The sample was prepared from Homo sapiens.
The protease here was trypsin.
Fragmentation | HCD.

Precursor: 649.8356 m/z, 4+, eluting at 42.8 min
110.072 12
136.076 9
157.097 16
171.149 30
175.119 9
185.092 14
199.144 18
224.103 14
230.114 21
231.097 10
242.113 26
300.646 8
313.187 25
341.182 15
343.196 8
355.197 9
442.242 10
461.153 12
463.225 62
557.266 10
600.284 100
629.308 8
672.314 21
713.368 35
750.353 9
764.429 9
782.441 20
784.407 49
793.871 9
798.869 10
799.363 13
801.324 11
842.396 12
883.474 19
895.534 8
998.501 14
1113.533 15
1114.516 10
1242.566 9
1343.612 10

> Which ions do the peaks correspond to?
175.119	y1+ +R
463.225	y4+ +SNS
600.284	y5+ +H
300.646	y5++
713.368	y6+ +I
784.407	y7+ +A
883.474	y8+ +V
442.242	y8++
998.501	y9+ +D
1113.533	y10+ +D
557.266	y10++
1242.566	y11+ +E
1343.612	y12+ +T
672.314	y12++
750.353	y14++ +GV
793.871	y15++ +S
842.396	y16++ +P
199.144	b2+ +VV
782.441	b8-H2O+
895.534	b9-H2O+
171.149	a2+
157.097	internal-GV
185.092	internal-PS
224.103	internal-PSG-H2O
230.114	internal-TQ
231.097	internal-TE
242.113	internal-PSG
341.182	internal-PSGV
343.196	internal-TQL
355.197	internal-LPSG
461.153	internal-TEDD
110.072	imm H

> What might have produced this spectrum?
VVTQLTGTLPSGVTEDDVAIHSNSR
Assignment confidence: 0.99